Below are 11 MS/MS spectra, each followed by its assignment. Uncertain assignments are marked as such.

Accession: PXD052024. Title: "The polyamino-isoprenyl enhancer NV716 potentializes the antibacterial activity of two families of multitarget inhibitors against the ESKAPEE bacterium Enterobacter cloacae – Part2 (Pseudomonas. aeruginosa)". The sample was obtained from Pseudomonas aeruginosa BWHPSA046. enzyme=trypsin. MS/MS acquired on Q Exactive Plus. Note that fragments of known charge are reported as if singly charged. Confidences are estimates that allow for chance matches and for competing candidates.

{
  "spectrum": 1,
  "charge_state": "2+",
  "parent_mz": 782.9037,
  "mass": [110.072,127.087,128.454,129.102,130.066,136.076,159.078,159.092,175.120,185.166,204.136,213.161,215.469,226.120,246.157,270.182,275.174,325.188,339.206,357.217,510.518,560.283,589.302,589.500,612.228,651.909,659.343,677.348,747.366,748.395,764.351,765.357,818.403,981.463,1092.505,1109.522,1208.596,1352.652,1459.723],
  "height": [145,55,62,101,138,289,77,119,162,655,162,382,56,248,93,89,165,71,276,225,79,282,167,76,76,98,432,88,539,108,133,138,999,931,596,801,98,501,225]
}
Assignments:
m/z 129.102: y1-H2O
m/z 136.076: Y immonium
m/z 159.078: int AS
m/z 185.166: a2
m/z 204.136: y2
m/z 213.161: b2
m/z 270.182: b3
m/z 275.174: y3
m/z 339.206: b4-H2O
m/z 357.217: b4
m/z 589.302: y5
m/z 747.366: y7
m/z 818.403: y8
m/z 981.463: y9
m/z 1092.505: y10-NH3
m/z 1109.522: y10
m/z 1208.596: y11
m/z 1352.652: y13
Best hit: LVGSVQYASAE[Carbamidomethyl]QAGK
Posterior probability: 0.75
Not ruled out: something else [0.25]

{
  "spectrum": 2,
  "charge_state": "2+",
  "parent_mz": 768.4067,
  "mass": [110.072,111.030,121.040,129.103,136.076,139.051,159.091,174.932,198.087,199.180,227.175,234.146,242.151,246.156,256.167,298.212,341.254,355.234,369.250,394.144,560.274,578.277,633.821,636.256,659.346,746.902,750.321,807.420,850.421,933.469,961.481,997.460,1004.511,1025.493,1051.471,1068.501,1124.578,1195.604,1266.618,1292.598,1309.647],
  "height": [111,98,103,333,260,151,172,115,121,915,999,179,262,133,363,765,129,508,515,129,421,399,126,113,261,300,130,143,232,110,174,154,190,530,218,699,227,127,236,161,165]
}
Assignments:
m/z 129.103: y1-H2O
m/z 199.180: a2
m/z 227.175: b2
m/z 234.146: y2
m/z 242.151: int AAV
m/z 256.167: int LAA
m/z 298.212: b3
m/z 341.254: a4
m/z 355.234: int LAAV
m/z 369.250: b4
m/z 578.277: y5
m/z 850.421: y7
m/z 933.469: y8-CH4SO
m/z 997.460: y8
m/z 1051.471: y9-NH3
m/z 1068.501: y9
m/z 1309.647: y12
Best hit: ILAAVAM[Oxidation]TK[Carbamyl]TQDSK
Posterior probability: 0.90
Not ruled out: none in contention
Intensity explained: 61%; Order not fixed by the main ion series: T8-K9, T10-D12, S13-K14

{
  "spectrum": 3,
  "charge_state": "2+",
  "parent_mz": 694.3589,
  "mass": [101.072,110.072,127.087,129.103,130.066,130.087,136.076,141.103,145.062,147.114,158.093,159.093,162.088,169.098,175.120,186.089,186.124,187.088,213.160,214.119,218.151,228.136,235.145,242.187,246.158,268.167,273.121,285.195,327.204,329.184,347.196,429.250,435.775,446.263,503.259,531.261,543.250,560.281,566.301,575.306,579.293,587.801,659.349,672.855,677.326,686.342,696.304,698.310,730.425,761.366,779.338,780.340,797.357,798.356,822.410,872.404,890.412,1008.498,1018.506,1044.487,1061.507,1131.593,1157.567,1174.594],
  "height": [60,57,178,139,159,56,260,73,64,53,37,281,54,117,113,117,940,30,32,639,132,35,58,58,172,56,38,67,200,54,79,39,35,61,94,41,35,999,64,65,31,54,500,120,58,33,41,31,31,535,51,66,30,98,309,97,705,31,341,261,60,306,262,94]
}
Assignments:
m/z 129.103: y1-H2O
m/z 130.087: y1-NH3
m/z 147.114: y1
m/z 186.124: a2
m/z 213.160: int VL
m/z 214.119: b2
m/z 218.151: y2
m/z 285.195: int LK[Carbamyl]
m/z 327.204: b3
m/z 329.184: y3-H2O
m/z 347.196: y3
m/z 446.263: y4
m/z 531.261: y9++
m/z 575.306: y5
m/z 579.293: y10-NH3++
m/z 587.801: y10++
m/z 686.342: y6-H2O
m/z 761.366: y7
m/z 872.404: y8-H2O
m/z 890.412: y8
m/z 1044.487: y9-NH3
m/z 1061.507: y9
m/z 1157.567: y10-NH3
m/z 1174.594: y10
Best hit: NVLK[Carbamyl]EGEEVEAK
Posterior probability: 0.90
Not ruled out: none in contention
Intensity explained: 47%; Order not fixed by the main ion series: N1-V2, G6-E7

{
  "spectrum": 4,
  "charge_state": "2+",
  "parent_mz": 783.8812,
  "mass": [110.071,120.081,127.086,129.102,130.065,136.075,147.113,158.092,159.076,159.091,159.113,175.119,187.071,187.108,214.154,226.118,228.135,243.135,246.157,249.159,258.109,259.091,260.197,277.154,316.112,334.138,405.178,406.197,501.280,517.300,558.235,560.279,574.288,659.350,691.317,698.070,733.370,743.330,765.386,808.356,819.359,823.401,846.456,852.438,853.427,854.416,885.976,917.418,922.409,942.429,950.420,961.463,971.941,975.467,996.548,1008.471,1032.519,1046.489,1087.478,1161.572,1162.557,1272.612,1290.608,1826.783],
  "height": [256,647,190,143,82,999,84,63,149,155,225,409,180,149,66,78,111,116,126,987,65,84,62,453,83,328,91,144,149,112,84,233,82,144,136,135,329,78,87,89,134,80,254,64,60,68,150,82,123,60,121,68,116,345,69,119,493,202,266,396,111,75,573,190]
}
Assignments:
m/z 129.102: y1-H2O
m/z 136.075: Y immonium
m/z 147.113: y1
m/z 159.076: int EG-CO
m/z 187.071: int EG
m/z 243.135: int LE
m/z 249.159: a2
m/z 258.109: int AE[Carbamidomethyl]
m/z 259.091: int EE
m/z 260.197: y2
m/z 277.154: b2
m/z 316.112: int EEG
m/z 406.197: b3
m/z 517.300: y4
m/z 733.370: y6
m/z 846.456: y7
m/z 1032.519: y9
m/z 1161.572: y10
m/z 1290.608: y11
Best hit: YLEEGELSEAE[Carbamidomethyl]IK
Posterior probability: 0.70
Not ruled out: something else [0.30]

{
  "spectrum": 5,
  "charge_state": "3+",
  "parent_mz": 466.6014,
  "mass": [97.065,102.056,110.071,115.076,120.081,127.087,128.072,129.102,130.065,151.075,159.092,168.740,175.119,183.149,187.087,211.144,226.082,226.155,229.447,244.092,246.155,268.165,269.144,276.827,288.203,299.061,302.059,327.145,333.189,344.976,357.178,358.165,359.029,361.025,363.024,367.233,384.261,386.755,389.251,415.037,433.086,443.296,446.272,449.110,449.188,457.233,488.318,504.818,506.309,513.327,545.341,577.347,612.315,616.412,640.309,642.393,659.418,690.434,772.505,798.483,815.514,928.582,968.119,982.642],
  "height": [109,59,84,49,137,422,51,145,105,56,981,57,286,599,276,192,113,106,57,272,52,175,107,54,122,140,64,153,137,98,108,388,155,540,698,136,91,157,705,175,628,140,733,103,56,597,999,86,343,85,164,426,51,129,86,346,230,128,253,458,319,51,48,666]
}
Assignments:
m/z 102.056: a1
m/z 159.092: W immonium
m/z 175.119: y1
m/z 268.165: int PIG
m/z 288.203: y2
m/z 367.233: int PIGV
m/z 389.251: y3
m/z 488.318: y4
m/z 504.818: y9-NH3++
m/z 513.327: y9++
m/z 612.315: a6
m/z 640.309: b6
m/z 642.393: y5-NH3
m/z 659.418: y5
m/z 798.483: y7-NH3
m/z 815.514: y7
m/z 928.582: y8
Best hit: EGWPIGVK[Carbamyl]VTLR
Posterior probability: 0.60
Not ruled out: [Carbamyl]-EGWPIGVKVTLR [0.25]; something else [0.15]
Same sequence; the site is what is uncertain.

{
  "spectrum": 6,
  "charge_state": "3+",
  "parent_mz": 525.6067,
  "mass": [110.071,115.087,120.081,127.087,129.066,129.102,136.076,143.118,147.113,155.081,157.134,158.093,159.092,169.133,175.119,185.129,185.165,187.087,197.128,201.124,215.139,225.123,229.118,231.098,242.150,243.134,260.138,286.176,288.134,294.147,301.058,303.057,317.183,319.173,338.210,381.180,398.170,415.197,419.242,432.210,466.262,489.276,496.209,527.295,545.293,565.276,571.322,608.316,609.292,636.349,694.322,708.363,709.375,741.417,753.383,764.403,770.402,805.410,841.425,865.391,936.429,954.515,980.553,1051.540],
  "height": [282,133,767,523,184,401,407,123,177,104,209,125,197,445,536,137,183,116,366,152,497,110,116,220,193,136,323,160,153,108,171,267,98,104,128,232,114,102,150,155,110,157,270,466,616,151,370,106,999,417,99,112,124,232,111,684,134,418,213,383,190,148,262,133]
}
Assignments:
m/z 129.102: y1-H2O
m/z 147.113: y1
m/z 215.139: a2
m/z 225.123: b2-H2O
m/z 243.134: b2
m/z 294.147: y2
m/z 317.183: y3-CH4SO
m/z 338.210: b3-H2O
m/z 381.180: y3
m/z 432.210: y4-CH4SO
m/z 466.262: b4-H2O
m/z 496.209: y4
m/z 545.293: y5-CH4SO
m/z 609.292: y5
m/z 708.363: y6
m/z 741.417: y7-CH4SO
m/z 753.383: b6-NH3
m/z 770.402: b6
m/z 805.410: y7
Best hit: EILQK[Carbamyl]DPVIDSM[Oxidation]K
Posterior probability: 0.85
Not ruled out: something else [0.15]
Intensity explained: 32%; Order not fixed by the main ion series: E1-I2, L3-D6

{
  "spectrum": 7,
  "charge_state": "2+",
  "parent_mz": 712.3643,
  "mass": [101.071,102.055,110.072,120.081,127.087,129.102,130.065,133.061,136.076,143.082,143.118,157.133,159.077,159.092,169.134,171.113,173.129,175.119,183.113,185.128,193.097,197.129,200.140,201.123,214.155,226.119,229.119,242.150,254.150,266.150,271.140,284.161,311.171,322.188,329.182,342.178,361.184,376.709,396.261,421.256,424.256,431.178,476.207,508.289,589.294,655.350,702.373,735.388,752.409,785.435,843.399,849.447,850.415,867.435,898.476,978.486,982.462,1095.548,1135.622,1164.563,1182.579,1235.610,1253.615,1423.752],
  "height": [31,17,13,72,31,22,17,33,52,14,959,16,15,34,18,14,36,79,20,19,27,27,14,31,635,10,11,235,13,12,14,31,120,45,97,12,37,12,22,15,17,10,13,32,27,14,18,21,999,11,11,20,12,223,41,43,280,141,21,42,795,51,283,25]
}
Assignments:
m/z 120.081: F immonium
m/z 143.118: a1
m/z 159.077: int AS
m/z 171.113: b1
m/z 173.129: int SL-CO
m/z 175.119: y1
m/z 183.113: int SL-H2O
m/z 201.123: int SL
m/z 214.155: a2
m/z 229.119: int LD
m/z 242.150: b2
m/z 311.171: b3-H2O
m/z 322.188: y2
m/z 329.182: b3
m/z 376.709: y6++
m/z 421.256: y3
m/z 424.256: b4-H2O
m/z 431.178: int SLDD
m/z 508.289: y4
m/z 655.350: y5
m/z 735.388: y6-NH3
m/z 752.409: y6
m/z 850.415: y7-NH3
m/z 867.435: y7
m/z 982.462: y8
m/z 1095.548: y9
m/z 1164.563: y10-H2O
m/z 1182.579: y10
m/z 1235.610: y11-H2O
m/z 1253.615: y11
Best hit: [Carbamidomethyl]-LASLDDPFSVFR
Posterior probability: 0.80
Not ruled out: something else [0.20]

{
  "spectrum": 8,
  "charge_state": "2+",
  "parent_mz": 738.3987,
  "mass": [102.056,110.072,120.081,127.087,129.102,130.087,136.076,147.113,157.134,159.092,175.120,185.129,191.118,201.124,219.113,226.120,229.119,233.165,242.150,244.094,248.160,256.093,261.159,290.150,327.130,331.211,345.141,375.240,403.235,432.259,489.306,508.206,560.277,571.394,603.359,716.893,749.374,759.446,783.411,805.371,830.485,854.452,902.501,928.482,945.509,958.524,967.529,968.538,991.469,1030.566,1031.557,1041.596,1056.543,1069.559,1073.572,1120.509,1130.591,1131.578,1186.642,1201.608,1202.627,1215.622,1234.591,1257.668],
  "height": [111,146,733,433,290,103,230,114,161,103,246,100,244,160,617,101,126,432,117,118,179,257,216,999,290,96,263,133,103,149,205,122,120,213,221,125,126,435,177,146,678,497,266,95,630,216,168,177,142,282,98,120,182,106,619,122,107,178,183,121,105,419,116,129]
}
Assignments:
m/z 120.081: F immonium
m/z 157.134: int AL-CO
m/z 175.120: y1
m/z 185.129: int AL
m/z 191.118: a2
m/z 201.124: int TV
m/z 219.113: b2
m/z 242.150: int LQ
m/z 244.094: int QD
m/z 290.150: b3
m/z 375.240: y3
m/z 403.235: b4
m/z 603.359: y4
m/z 759.446: y6
m/z 830.485: y7
m/z 928.482: y8-NH3
m/z 945.509: y8
m/z 1056.543: y9-NH3
m/z 1073.572: y9
m/z 1186.642: y10
m/z 1202.627: b11
m/z 1257.668: y11
Best hit: FAALQDAGVK[Succinyl]TVR
Posterior probability: 0.90
Not ruled out: none in contention
Intensity explained: 47%; Order not fixed by the main ion series: F1-A2, G8-V9

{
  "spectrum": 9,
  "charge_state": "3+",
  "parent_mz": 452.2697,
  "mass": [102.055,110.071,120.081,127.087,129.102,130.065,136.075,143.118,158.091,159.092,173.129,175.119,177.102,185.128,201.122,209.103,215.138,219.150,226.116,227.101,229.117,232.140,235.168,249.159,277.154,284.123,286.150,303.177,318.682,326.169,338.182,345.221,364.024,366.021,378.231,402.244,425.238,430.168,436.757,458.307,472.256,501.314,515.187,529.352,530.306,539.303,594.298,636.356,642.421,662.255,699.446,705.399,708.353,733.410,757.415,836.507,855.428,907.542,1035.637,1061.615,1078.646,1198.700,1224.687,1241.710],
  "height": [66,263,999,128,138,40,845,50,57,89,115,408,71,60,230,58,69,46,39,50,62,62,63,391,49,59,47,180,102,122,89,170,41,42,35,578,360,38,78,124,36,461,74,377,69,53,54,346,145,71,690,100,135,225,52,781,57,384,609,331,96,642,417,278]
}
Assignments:
m/z 110.071: H immonium
m/z 136.075: Y immonium
m/z 158.091: y1-NH3
m/z 175.119: y1
m/z 185.128: int LA
m/z 209.103: int AH
m/z 232.140: y2
m/z 249.159: a2
m/z 277.154: b2
m/z 345.221: y3
m/z 458.307: y4
m/z 642.421: y6
m/z 699.446: y7
m/z 836.507: y8
m/z 907.542: y9
m/z 1061.615: y10-NH3
m/z 1078.646: y10
m/z 1224.687: y11-NH3
m/z 1241.710: y11
Best hit: LYK[Carbamyl]AHGLALLGR
Posterior probability: 0.90
Not ruled out: none in contention
Intensity explained: 43%; Order not fixed by the main ion series: L7-A8

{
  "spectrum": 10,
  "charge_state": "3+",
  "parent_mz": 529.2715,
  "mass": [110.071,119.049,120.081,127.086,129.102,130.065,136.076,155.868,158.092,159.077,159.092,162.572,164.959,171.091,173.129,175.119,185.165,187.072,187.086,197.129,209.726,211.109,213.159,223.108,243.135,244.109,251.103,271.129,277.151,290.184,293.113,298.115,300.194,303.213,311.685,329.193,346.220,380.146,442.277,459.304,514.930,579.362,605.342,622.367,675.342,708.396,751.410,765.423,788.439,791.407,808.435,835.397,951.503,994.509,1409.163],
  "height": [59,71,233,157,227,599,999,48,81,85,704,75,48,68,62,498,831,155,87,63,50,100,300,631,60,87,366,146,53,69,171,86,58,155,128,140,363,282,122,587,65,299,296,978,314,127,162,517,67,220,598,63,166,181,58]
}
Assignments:
m/z 136.076: Y immonium
m/z 158.092: y1-NH3
m/z 159.077: int GE-CO
m/z 159.092: W immonium
m/z 175.119: y1
m/z 185.165: a2
m/z 187.072: int GE
m/z 213.159: b2
m/z 223.108: int SY-CO
m/z 244.109: int WG
m/z 251.103: int SY
m/z 293.113: int YE
m/z 300.194: b3
m/z 311.685: y4++
m/z 329.193: y2-NH3
m/z 346.220: y2
m/z 380.146: int SYE
m/z 442.277: y3-NH3
m/z 459.304: y3
m/z 605.342: y4-NH3
m/z 622.367: y4
m/z 751.410: y5
m/z 791.407: y6-NH3
m/z 808.435: y6
m/z 835.397: b7
m/z 994.509: y7
Best hit: IVSYEWGEYIK[Carbamyl]R
Posterior probability: 0.90
Not ruled out: none in contention
Intensity explained: 69%; Order not fixed by the main ion series: I1-V2, Y4-E5

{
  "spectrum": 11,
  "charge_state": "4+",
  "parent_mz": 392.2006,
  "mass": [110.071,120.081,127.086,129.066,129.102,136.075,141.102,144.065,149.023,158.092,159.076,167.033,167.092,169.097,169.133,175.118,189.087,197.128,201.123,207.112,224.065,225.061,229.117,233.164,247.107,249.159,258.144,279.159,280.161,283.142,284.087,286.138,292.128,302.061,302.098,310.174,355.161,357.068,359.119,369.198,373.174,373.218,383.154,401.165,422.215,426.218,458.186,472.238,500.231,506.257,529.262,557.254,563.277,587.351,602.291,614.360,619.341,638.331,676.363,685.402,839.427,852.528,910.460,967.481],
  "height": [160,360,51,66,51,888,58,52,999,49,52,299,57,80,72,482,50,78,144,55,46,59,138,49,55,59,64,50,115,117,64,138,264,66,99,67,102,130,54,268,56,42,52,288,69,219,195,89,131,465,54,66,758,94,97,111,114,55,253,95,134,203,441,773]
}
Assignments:
m/z 110.071: H immonium
m/z 129.066: int GA
m/z 136.075: Y immonium
m/z 158.092: y1-NH3
m/z 175.118: y1
m/z 201.123: a2
m/z 229.117: b2
m/z 258.144: a3
m/z 284.087: int EGD-H2O
m/z 286.138: b3
m/z 292.128: int GAY
m/z 302.098: int EGD
m/z 369.198: y2
m/z 383.154: b4-H2O
m/z 401.165: b4
m/z 426.218: y3
m/z 472.238: a5
m/z 500.231: b5
m/z 563.277: y4
m/z 676.363: y5
m/z 839.427: y6
m/z 910.460: y7
m/z 967.481: y8
Best hit: VEGDVVGAYLHGH[Carbamidomethyl]R
Posterior probability: 0.70
Not ruled out: something else [0.30]